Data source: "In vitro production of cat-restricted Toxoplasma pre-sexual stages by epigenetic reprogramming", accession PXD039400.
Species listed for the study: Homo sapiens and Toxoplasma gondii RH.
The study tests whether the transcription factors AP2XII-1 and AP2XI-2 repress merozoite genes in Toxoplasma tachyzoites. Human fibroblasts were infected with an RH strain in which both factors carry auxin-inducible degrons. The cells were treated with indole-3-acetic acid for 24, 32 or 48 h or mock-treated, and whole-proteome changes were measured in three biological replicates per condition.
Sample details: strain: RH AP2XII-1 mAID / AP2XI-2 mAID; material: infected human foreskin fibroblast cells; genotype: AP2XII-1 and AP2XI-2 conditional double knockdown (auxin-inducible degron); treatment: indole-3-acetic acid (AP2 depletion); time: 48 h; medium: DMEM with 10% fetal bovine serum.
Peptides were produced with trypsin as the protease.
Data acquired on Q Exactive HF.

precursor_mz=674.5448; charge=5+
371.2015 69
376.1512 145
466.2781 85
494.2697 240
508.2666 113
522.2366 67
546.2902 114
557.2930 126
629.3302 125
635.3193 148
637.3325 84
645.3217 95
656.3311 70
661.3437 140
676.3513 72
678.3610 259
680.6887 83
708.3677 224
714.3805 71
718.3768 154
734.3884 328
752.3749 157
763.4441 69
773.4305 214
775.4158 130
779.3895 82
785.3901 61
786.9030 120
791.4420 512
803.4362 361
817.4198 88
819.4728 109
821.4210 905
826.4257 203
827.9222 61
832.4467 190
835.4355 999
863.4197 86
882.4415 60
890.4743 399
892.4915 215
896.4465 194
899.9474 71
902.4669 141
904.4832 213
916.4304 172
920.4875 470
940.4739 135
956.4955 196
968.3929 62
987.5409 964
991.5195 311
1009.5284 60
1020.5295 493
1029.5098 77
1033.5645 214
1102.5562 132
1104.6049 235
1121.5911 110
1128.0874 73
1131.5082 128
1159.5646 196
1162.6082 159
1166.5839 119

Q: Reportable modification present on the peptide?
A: Yep: oxidation on M23.

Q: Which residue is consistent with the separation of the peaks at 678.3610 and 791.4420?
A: The gap is 113.0810, which matches leucine or isoleucine (L/I), residue mass 113.0841.

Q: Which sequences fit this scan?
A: KHSLPDLPYDYGALEPHINAQIM(+15.99)QLHHSK
Probability: 99%
Runners-up: n/a

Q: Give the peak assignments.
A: 371.2015 (y3), 508.2666 (y4), 896.4465 (y7), 1009.5284 (y8), 718.3768 (y12++), 786.9030 (y13++), 835.4355 (y14++), 557.2930 (y14+++), 899.9474 (y15++), 956.4955 (y16++), 1020.5295 (y18++), 680.6887 (y18+++), 1159.5646 (y20++), 466.2781 (b4), 678.3610 (b6), 791.4420 (b7), 1166.5839 (b10), 645.3217 (b17+++), 832.4467 (y7-CH4SO), 991.5195 (y8-H2O), 803.4362 (y14-CH4SO++), 826.4257 (y14-H2O++), 773.4305 (b7-H2O), 1033.5645 (b9-H2O), 656.3311 (b11-H2O++), 763.4441 (a7), 376.1512 (PYD internal), 661.3437 (PHINAQ internal)

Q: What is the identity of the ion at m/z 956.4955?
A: m/z 956.4955 is assigned as y16++, that is, the last 16 residues (LEPHINAQIMQLHHSK), charge 2+.

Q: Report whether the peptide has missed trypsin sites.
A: The number of missed sites is 1: after K1.